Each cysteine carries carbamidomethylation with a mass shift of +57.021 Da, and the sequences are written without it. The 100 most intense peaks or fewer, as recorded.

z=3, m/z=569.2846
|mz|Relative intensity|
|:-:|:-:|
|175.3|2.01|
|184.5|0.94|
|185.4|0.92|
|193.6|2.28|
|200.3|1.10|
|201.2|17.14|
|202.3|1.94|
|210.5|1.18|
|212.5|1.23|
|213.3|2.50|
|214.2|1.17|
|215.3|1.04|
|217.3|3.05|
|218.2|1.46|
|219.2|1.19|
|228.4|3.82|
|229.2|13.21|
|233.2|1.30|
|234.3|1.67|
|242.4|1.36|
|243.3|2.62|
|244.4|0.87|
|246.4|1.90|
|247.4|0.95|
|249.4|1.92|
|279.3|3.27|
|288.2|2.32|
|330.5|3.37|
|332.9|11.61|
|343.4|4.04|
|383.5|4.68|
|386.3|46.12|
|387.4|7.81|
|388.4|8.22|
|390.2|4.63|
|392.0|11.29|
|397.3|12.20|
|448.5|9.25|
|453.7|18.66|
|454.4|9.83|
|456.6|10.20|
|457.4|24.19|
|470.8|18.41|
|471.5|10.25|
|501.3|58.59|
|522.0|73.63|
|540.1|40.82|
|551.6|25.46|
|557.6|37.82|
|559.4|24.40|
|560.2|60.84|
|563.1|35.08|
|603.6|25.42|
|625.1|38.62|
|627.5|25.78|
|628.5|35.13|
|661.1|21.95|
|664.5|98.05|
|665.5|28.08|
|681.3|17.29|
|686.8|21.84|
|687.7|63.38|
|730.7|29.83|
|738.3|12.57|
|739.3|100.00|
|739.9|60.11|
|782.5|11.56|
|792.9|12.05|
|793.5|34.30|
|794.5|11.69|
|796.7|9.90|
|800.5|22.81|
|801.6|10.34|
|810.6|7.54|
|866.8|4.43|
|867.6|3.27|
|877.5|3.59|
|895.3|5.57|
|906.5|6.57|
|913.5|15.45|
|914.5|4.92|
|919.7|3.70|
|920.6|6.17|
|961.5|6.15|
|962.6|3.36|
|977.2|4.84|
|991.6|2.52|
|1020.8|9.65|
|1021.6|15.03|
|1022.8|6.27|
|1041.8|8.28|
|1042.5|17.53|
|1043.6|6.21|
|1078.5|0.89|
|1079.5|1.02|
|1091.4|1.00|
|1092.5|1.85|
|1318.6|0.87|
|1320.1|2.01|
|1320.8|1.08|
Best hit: DITAQVTAIEYDPNR, very high
PTMs: none
Formula: C73H116N20O27
Calculated mass: 1704.8319 Da
Cleavages seen: 8 of 14
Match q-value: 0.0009
Residues whose order the peaks leave open: D1-I2, T3-V6, T7-A8, P13-N14
Fragment matches:
175.3 → y1
386.3 → y3
193.6 → y3^2
501.3 → y4
664.5 → y5
332.9 → y5^2
793.5 → y6
397.3 → y6^2
906.5 → y7
453.7 → y7^2
540.1 → y9^2
739.3 → y13^2
229.2 → b2
628.5 → b6
800.5 → b8
913.5 → b9
457.4 → b9^2
1042.5 → b10
522.0 → b10^2
603.6 → b11^2
661.1 → b12^2
782.5 → b8-18
392.0 → b8-18^2
448.5 → b9-18^2
201.2 → a2
387.4 → y3 isotope
665.5 → y5 isotope
794.5 → y6 isotope
801.6 → b8 isotope
914.5 → b9 isotope
1043.6 → b10 isotope

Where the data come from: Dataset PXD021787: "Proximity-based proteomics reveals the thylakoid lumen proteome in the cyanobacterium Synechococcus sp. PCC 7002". Organisms in this study: Synechococcus sp. and Picosynechococcus sp. PCC 7002. Sample conditions: strain: PCC 7002; material: cells; medium: A+ medium, 37 °C, continuous light; treatment: biotin-phenol 2.5 mM 30 min then H2O2 10 mM 1 min (APEX2 labelling); extract: streptavidin enrichment of biotinylated proteins, on-bead trypsin digest. Proteolysis was carried out with trypsin. Measured on Q Exactive HF-X. Expect fragment mass errors of up to 0.5 m/z.